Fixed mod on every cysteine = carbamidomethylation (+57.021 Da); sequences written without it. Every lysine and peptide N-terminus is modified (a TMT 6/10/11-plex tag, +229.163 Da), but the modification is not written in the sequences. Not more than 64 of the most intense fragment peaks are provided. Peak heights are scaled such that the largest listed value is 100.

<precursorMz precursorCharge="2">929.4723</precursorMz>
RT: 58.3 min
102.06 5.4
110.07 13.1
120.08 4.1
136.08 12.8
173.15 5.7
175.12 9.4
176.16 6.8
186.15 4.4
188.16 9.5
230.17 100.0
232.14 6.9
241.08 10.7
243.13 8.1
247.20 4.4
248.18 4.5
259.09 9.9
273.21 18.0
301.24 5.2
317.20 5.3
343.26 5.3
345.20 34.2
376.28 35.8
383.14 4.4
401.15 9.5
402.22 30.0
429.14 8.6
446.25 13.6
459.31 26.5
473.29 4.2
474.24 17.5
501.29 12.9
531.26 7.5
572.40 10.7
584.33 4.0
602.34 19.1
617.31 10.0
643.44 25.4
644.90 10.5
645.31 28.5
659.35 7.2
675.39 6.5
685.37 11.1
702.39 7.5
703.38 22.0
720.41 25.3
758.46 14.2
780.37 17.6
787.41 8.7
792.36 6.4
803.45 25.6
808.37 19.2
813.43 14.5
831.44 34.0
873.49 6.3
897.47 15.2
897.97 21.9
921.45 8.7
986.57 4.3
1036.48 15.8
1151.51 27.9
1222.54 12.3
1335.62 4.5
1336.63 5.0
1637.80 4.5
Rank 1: DEGNYLDDALM[Oxidation]K
Match confidence: 99%
Bonds covered: 11 of 11
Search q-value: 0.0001
Source protein: Annexin A4 (Anxa4, P97429)
Residues: 161-172
Organism: Mus musculus
Stretches of unproven order: none
What each peak is:
m/z 102.06: immonium E
m/z 136.08: immonium Y
m/z 230.17: cleaved tag
m/z 317.20: a1
m/z 345.20: b1
m/z 376.28: y1
m/z 446.25: a2
m/z 459.31: y2-CH4SO
m/z 474.24: b2
m/z 531.26: b3
m/z 572.40: y3-CH4SO
m/z 617.31: a4
m/z 643.44: y4-CH4SO
m/z 645.31: b4
m/z 758.46: y5-CH4SO
m/z 780.37: a5
m/z 808.37: b5
m/z 873.49: y6-CH4SO
m/z 897.47: prec-CH4SO^2+
m/z 897.97: prec-CH4SO^2+ M+1
m/z 921.45: b6
m/z 986.57: y7-CH4SO
m/z 1036.48: b7
m/z 1151.51: b8
m/z 1222.54: b9
m/z 1335.62: b10
m/z 1336.63: b10 M+1

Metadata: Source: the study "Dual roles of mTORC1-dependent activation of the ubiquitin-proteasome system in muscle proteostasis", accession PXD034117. Sample species: Mus musculus. Sample details: material: skeletal muscle. Protease for the digest: trypsin. Spectra were acquired on Q Exactive HF.